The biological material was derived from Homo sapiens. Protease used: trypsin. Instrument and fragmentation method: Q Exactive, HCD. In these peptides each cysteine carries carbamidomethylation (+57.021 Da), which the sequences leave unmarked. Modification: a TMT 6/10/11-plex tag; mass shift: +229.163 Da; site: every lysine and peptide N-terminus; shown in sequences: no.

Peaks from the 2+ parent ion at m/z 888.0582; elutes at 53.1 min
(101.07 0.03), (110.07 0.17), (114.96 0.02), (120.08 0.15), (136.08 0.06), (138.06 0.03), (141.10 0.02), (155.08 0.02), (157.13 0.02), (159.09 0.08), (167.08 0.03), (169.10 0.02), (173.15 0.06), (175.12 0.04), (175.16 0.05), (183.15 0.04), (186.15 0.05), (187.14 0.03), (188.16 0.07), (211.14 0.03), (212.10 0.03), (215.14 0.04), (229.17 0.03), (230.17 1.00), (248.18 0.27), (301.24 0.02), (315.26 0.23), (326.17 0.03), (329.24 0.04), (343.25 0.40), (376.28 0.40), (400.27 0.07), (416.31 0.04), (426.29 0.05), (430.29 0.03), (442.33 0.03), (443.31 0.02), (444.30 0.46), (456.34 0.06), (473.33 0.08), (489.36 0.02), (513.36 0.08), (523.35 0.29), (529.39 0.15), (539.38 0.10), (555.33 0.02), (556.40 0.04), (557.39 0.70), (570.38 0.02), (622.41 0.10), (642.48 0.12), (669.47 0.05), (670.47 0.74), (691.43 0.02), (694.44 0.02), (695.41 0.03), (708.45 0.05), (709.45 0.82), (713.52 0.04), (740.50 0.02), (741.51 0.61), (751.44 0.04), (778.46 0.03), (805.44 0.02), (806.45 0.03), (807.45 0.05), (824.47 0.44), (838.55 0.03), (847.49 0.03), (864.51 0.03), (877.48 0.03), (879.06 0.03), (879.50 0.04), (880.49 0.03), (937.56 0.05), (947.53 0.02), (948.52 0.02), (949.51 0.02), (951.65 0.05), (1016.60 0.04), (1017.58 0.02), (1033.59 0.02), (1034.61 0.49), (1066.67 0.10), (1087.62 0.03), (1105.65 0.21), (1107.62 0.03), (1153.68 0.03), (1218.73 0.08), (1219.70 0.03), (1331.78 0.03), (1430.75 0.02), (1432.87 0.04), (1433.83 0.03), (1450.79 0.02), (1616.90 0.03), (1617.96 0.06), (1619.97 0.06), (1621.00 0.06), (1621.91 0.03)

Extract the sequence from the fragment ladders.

The precursor appears at m/z 888.0582 with charge 2+; its neutral mass is 1774.102 Da.

Reading the y ions from the C-terminus, with water plus a proton (19.018) as the start:
y1 376.28: +357.26 = K(+229.16)
y2 523.35: +147.07 = F
y3 622.41: +99.06 = V
y4 709.45: +87.04 = S
y5 824.47: +115.02 = tentatively D
y6 937.56: +113.09 = L/I
y7 1034.61: +97.05 = P
y8 1105.65: +71.04 = A
y9 1218.73: +113.08 = L/I
y11 1432.87: +214.14 = maybe L/I + T; order not shown
Whole peptide (MH+) minus the last y ion: 342.24 = L/I with the terminal +229.16

b ions: N-terminus first, starting mass one proton (1.007):
b1 343.25: +342.24 = L/I with the terminal +229.16
b2 444.30: +101.05 = T
b3 557.39: +113.09 = L/I
b4 670.47: +113.08 = L/I
b5 741.51: +71.04 = A
b6 838.55: +97.04 = P
b8 1066.67: +228.12 = maybe D + L/I, or E + V; order not shown

Partial sequence: LTLLAPL{115.02}SVFK. L is written for L/I.

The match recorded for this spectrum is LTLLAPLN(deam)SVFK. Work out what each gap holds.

The gap of 115.02 is N(deam), calculated 115.027.
Its calculated mass is 1774.101 Da, and the precursor gives 1774.102.

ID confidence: 0.99
Interpreted peaks:
mz,ion
376.28,y1
523.35,y2
622.41,y3
709.45,y4
824.47,y5
937.56,y6
1034.61,y7
1105.65,y8
1218.73,y9
1432.87,y11
343.25,b1
444.30,b2
557.39,b3
670.47,b4
741.51,b5
838.55,b6
951.65,b7
1066.67,b8
807.45,y5-NH3
1016.60,y7-H2O
1017.58,y7-NH3
426.29,b2-H2O
539.38,b3-H2O
315.26,a1
416.31,a2
529.39,a3
642.48,a4
879.06,precursor-H2O(2+)
141.10,AP-CO internal
169.10,AP internal
183.15,PL-CO internal
187.14,TL-CO internal
211.14,PL internal
215.14,TL internal
326.17,PLN(deam) internal
120.08,imm F
230.17,cleaved tag